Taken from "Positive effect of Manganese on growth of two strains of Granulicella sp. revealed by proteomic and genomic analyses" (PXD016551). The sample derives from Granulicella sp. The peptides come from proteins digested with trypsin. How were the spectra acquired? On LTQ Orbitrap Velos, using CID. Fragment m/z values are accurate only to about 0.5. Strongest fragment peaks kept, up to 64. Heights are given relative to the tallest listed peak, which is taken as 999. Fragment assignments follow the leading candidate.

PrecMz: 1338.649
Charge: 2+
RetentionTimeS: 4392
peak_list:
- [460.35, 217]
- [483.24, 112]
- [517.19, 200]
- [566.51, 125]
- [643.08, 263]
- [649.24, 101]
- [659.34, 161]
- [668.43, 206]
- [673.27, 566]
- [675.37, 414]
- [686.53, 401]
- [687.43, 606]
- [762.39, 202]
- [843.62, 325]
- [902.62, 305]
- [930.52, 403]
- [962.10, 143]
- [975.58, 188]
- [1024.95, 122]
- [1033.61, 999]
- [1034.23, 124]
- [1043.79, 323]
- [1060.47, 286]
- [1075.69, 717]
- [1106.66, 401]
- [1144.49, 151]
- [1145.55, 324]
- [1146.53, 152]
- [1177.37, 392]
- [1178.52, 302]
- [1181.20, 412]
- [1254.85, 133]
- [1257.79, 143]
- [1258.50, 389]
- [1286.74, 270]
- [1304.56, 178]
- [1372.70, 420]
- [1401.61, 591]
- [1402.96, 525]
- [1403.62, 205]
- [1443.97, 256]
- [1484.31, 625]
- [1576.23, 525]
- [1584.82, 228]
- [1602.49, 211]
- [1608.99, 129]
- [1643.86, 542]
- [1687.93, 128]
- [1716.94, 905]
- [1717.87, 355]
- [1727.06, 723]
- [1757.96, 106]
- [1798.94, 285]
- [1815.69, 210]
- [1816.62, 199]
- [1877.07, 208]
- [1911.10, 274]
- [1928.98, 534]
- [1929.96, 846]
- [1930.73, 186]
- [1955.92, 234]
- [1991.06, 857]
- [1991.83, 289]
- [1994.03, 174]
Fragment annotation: 460.35 is y4; 686.53 is y6 +PE; 902.62 is y8 +TD; 1033.61 is y9 +M; 1304.56 is y12 +ASI; 1401.61 is y13 +P; 1716.94 is y16 +NSN; 1815.69 is y17 +V; 1928.98 is y18 +L; 649.24 is b6; 1372.70 is b13; 1443.97 is b14 +A; 1643.86 is b16 +SI; 1991.06 is b19 +MTD; 668.43 is y6-H2O; 1286.74 is y12-H2O; 1584.82 is y15-H2O; 1798.94 is y17-NH3; 1911.10 is y18-H2O; 843.62 is b8-H2O; 1144.49 is b11-NH3; 1257.79 is b12-H2O; 1757.96 is b17-NH3; 1717.87 is y16+i; 1816.62 is y17+i
Top hit: AEGYEVVLVNSNPASIMTDPEVADR (confidence 99%)
Formula: C114H182N30O42S
Explained intensity: 42%
Backbone bonds with an ion: 11 of 24
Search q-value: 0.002
Measured neutral mass: 2675.283 Da
Residues the ladder does not order: A1-V6, N10-N12, S15-I16, T18-D19, P20-E21, V22-R25